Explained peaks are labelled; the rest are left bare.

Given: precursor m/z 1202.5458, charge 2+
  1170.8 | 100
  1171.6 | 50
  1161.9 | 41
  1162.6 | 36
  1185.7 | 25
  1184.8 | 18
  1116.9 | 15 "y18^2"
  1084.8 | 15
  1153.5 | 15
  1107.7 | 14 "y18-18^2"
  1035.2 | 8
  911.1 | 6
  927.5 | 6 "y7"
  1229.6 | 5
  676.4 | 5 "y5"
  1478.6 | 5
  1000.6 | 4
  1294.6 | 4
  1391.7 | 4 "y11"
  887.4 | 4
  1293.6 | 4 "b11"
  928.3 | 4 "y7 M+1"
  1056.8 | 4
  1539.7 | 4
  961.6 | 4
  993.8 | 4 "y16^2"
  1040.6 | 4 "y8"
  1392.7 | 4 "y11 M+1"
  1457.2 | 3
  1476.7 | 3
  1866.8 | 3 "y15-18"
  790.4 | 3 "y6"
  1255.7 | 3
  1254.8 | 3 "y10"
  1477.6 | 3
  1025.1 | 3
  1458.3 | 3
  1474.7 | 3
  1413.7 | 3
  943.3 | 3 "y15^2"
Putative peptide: GDVFTC[Carbamidomethyl]SVM[Oxidation]HE[Methyl]ALHNHYTQK
P(correct): 40%
Runners-up: none in contention

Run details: Derived from Homo sapiens. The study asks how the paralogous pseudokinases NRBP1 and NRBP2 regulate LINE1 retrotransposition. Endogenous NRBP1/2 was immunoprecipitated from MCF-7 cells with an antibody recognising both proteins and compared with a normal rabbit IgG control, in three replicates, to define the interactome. Sample details: strain: MCF-7; material: cells; extract: immunoprecipitate, in-gel trypsin digest. Protease for the digest: trypsin. Low-resolution MS/MS; allow 0.5 m/z on fragment masses.